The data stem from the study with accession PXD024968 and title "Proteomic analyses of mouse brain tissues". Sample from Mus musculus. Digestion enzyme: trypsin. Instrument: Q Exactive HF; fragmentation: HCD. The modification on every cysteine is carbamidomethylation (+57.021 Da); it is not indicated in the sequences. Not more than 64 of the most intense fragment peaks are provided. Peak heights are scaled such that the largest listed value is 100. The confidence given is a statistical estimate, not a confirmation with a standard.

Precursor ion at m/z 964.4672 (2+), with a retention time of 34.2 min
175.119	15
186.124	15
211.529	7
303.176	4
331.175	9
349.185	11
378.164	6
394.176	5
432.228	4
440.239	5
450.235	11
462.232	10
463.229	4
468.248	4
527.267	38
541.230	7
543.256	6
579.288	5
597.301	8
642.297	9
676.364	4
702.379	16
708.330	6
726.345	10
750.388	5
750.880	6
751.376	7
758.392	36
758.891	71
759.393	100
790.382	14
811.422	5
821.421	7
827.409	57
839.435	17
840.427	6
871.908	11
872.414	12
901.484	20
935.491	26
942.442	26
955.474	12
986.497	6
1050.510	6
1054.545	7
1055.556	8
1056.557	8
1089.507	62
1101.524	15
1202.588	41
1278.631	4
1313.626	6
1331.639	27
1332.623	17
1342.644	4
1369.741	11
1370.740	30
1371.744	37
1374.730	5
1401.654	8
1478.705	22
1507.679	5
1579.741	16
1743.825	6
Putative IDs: {"GKYTFEIFDGKDSHQR": "99%"}
Formula: C86H126N24O27
Bond coverage: 13 of 15
Source protein: Myomesin 2 (Myom2, Q14BI5)
Residues: 1299-1314
Peaks accounted for:
175.119	15 (y1)
186.124	15 (b2)
211.529	7 (unassigned)
303.176	4 (y2)
331.175	9 (b3-H2O)
349.185	11 (b3)
378.164	6 (int TFE)
394.176	5 (unassigned)
432.228	4 (b4-H2O)
440.239	5 (y3)
450.235	11 (b4)
462.232	10 (unassigned)
463.229	4 (unassigned)
468.248	4 (unassigned)
527.267	38 (y4)
541.230	7 (int YTFE)
543.256	6 (unassigned)
579.288	5 (b5-H2O)
597.301	8 (b5)
642.297	9 (y5)
676.364	4 (unassigned)
702.379	16 (unassigned)
708.330	6 (b6-H2O)
726.345	10 (b6)
750.388	5 (unassigned)
750.880	6 (unassigned)
751.376	7 (unassigned)
758.392	36 (unassigned)
758.891	71 (unassigned)
759.393	100 (unassigned)
790.382	14 (y13++)
811.422	5 (unassigned)
821.421	7 (b7-H2O)
827.409	57 (y7)
839.435	17 (b7)
840.427	6 (unassigned)
871.908	11 (y14++)
872.414	12 (y14++ iso1)
901.484	20 (unassigned)
935.491	26 (unassigned)
942.442	26 (y8)
955.474	12 (p-H2O++)
986.497	6 (b8)
1050.510	6 (unassigned)
1054.545	7 (unassigned)
1055.556	8 (unassigned)
1056.557	8 (unassigned)
1089.507	62 (y9)
1101.524	15 (b9)
1202.588	41 (y10)
1278.631	4 (unassigned)
1313.626	6 (y11-H2O)
1331.639	27 (y11)
1332.623	17 (unassigned)
1342.644	4 (unassigned)
1369.741	11 (unassigned)
1370.740	30 (unassigned)
1371.744	37 (unassigned)
1374.730	5 (unassigned)
1401.654	8 (b12)
1478.705	22 (y12)
1507.679	5 (unassigned)
1579.741	16 (y13)
1743.825	6 (unassigned)